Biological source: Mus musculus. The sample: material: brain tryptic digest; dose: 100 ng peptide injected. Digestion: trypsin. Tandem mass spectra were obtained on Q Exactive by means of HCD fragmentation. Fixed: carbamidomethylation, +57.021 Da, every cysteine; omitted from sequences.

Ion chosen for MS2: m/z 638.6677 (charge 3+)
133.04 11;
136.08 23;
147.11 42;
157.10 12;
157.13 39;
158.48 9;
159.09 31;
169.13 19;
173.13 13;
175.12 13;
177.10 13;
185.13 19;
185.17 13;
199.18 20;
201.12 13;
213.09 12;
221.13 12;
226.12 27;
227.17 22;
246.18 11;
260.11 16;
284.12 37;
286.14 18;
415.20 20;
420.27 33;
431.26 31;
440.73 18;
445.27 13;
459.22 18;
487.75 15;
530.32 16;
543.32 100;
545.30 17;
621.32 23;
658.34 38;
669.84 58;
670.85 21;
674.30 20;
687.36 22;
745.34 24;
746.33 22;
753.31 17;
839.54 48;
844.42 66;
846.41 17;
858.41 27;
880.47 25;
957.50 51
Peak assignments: 147.11 [y1 +K]; 543.32 [y5]; 658.34 [y6 +D]; 844.42 [y7 +W]; 185.13 [b2 +IA]; 745.34 [b8]; 858.41 [b9 +L]; 957.50 [b10 +V]; 157.13 [a2]; 284.12 [int(PDA)]; 415.20 [int(IWD)]; 159.09 [Imm-W]
Best hit: IAVGSDSDLVIWDPDALK, very likely, 90%
Theoretical neutral mass: 1912.9782 Da
Bonds covered: 8 of 17
Species: Mus musculus
Stretches of unproven order: I1-A2, V3-D8, P14-L17